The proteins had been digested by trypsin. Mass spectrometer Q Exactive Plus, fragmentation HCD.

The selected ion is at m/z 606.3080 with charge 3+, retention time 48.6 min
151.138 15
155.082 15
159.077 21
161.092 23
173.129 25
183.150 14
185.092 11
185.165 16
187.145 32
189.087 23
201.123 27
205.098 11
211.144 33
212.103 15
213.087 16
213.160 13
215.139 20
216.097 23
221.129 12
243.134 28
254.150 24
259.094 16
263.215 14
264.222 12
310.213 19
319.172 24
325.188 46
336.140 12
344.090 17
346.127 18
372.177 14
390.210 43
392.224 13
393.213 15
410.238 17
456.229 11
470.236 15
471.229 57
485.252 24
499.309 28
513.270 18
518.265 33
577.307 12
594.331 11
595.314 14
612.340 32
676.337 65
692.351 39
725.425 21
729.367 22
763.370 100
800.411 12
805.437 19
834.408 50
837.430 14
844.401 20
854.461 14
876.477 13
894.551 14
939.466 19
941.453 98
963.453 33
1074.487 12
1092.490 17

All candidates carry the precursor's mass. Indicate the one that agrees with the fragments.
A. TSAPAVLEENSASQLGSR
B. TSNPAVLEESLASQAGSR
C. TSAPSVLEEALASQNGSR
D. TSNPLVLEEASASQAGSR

(D)

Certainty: 99%
Identified fragments: 161.092 -> a2; 189.087 -> b2; 216.097 -> internal AGS; 310.213 -> internal PLV; 319.172 -> y3; 325.188 -> internal NPL; 372.177 -> internal LEE; 390.210 -> y4; 513.270 -> b5; 518.265 -> y5; 594.331 -> b6-H2O; 595.314 -> b6-NH3; 612.340 -> b6; 676.337 -> y7; 725.425 -> b7; 763.370 -> y8; 834.408 -> y9; 837.430 -> b8-NH3; 854.461 -> b8; 963.453 -> y10; 1074.487 -> y11-H2O; 1092.490 -> y11